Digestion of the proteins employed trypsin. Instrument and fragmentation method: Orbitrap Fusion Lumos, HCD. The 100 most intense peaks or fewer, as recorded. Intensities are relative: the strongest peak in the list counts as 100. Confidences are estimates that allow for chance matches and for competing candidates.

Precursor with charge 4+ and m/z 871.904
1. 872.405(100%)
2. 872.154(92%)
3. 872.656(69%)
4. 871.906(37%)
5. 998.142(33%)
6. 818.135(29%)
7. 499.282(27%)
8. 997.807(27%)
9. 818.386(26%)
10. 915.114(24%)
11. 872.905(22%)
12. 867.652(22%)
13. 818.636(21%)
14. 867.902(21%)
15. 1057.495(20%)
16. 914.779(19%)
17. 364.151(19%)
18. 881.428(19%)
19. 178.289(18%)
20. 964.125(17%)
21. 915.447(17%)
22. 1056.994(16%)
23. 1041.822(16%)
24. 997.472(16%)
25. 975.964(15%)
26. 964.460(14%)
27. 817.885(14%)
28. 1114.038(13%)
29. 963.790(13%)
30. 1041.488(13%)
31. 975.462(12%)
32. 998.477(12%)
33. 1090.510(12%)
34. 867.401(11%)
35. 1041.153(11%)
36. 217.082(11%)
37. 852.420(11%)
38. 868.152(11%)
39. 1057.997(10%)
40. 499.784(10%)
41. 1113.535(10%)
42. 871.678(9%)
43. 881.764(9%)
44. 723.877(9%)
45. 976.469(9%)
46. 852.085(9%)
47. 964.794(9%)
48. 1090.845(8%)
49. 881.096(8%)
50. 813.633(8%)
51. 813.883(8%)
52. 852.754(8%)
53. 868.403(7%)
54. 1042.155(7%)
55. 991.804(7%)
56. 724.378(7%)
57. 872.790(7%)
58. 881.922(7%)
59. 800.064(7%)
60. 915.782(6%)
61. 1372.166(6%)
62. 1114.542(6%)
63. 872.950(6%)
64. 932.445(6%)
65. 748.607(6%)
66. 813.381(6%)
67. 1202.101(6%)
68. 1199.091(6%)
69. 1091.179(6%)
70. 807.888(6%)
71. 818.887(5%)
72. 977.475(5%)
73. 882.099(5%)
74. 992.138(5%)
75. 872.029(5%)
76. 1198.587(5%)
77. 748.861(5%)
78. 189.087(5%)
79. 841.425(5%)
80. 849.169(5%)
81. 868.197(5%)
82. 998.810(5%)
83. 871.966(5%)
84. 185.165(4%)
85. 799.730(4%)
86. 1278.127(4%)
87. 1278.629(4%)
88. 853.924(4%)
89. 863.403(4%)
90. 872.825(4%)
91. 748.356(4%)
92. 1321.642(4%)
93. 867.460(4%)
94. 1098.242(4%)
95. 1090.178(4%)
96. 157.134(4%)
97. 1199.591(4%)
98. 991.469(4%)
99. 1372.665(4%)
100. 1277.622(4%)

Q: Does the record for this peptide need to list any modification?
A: Yes, as follows: oxidation on M6.

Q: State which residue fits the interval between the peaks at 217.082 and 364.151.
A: It works out to 147.069, which fits phenylalanine (F) (residue mass 147.068).

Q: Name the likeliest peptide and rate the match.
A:
* SEFMTM[Oxidation]TSGTGLLYSTFSHYDDVRPGEVGQR | 99%

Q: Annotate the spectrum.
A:
ion	m/z
a2+	189.087
b2+	217.082
b3+	364.151
y9++	499.282
y9++ isotope	499.784
y14++	807.888
y29++++	817.885
y29++++ isotope	818.135
y29++++ 2nd isotope	818.386
y29++++ 3rd isotope	818.636
y23+++	852.085
y23+++ isotope	852.420
y23+++ 2nd isotope	852.754
precursor-H2O++++	867.401
precursor-NH3++++	867.652
precursor-NH3++++ isotope	867.902
precursor-NH3++++ 2nd isotope	868.152
precursor-NH3++++ 3rd isotope	868.403
precursor++++	871.906
precursor++++ isotope	872.154
precursor++++ 2nd isotope	872.405
precursor++++ 3rd isotope	872.656
y24+++	881.096
y15++	881.428
y15++ isotope	881.922
y25+++	914.779
y25+++ isotope	915.114
y25+++ 2nd isotope	915.447
y25+++ 3rd isotope	915.782
y26+++	963.790
y26+++ isotope	964.125
y26+++ 2nd isotope	964.460
y26+++ 3rd isotope	964.794
y17++	975.462
y17++ isotope	975.964
y17++ 2nd isotope	976.469
y27+++	997.472
y27+++ isotope	997.807
y27+++ 2nd isotope	998.142
y27+++ 3rd isotope	998.477
y28+++	1041.153
y28+++ isotope	1041.488
y28+++ 2nd isotope	1041.822
y28+++ 3rd isotope	1042.155
y18++	1056.994
y18++ isotope	1057.495
y18++ 2nd isotope	1057.997
y29+++	1090.178
y29+++ isotope	1090.510
y29+++ 2nd isotope	1090.845
y29+++ 3rd isotope	1091.179
y19++	1113.535
y19++ isotope	1114.038
y19++ 2nd isotope	1114.542
y21++	1198.587
y21++ isotope	1199.091
y21++ 2nd isotope	1199.591
y23++	1277.622
y23++ isotope	1278.127
y23++ 2nd isotope	1278.629